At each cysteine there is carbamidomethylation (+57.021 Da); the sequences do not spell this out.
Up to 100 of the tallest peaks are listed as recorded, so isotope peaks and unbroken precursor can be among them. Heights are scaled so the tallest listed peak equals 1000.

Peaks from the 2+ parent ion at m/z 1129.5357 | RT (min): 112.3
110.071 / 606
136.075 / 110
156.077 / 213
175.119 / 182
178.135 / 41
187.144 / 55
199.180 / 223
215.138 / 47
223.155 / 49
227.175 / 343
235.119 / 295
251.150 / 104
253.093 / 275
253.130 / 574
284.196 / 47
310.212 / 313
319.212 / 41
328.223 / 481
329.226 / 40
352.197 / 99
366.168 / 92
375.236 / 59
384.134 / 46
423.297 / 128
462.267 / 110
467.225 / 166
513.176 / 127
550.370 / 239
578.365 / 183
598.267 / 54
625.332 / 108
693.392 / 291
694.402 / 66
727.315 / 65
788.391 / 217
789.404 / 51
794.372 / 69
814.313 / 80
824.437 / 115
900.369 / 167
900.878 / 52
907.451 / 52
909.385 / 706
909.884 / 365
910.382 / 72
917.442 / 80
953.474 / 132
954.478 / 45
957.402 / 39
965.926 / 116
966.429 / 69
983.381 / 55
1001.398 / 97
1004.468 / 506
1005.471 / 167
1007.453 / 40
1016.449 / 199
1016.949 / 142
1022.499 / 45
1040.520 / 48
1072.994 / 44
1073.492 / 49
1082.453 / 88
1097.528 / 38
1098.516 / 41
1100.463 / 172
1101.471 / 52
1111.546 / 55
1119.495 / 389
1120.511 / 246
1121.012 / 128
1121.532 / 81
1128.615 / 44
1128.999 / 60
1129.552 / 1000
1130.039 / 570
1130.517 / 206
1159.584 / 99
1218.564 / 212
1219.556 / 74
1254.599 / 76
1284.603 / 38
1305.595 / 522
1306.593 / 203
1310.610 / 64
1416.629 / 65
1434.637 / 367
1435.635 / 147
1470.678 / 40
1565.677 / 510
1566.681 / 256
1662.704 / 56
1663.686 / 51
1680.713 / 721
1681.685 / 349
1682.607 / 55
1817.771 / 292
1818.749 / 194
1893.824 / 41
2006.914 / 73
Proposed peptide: LITLHDMESVDSEYYSSLR
Conf.: almost certain
Molecular formula: C98H152N24O35S
Calculated mass: 2257.0573 Da
Precursor error: -0.2 ppm
From protein: E3 ubiquitin-protein ligase NEDD4 (Nedd4, P46935)
Protein positions: 655-673
Precursor neutral mass: 2257.057 Da
Order not fixed by the main ion series: S17-L18
Explained peaks:
y14 1680.713
y15(2+) 909.385
imm. H 110.071
y11 1305.595
y13 1565.677
y8 1004.468
b3 328.223
y9 1119.495
y12 1434.637
y15(2+) 13C 909.884
b2 227.175
b3-H2O 310.212
y15 1817.771
b6 693.392
internal HD 253.093
y13 13C 1566.681
a5 550.370
a2 199.180
y6 788.391
y10 1218.564
y11 13C 1306.593
y17(2+) 1016.449
b5 578.365
y1 175.119
y8 13C 1005.471
internal TLHD 467.225
y12 13C 1435.635
y17(2+) 13C 1016.949
b8 953.474
b4-H2O 423.297
internal HDME 513.176
y16(2+) 965.926
b7 824.437
imm. Y 136.075
y4 462.267
y5 625.332
internal LH 251.150
internal TLH 352.197
y7 917.442
b11 1254.599
y10 13C 1219.556
y15(2+) 13C2 910.382
y16(2+) 13C 966.429
y12-H2O 1416.629
y3 375.236
y14-H2O 1662.704
internal IT-CO 187.144
y14-NH3 1663.686
internal LH-CO 223.155
y18(2+) 13C 1073.492
internal IT 215.138
internal HDM 384.134
b8 13C 954.478
b9-H2O 1022.499
y18(2+) 1072.994
b3 13C 329.226
b13 1470.678
y17-H2O(2+) 1007.453

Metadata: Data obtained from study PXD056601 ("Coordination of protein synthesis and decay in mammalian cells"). The specimen is from Mus musculus. The protease here was trypsin. Acquisition: HCD on Orbitrap Exploris 480.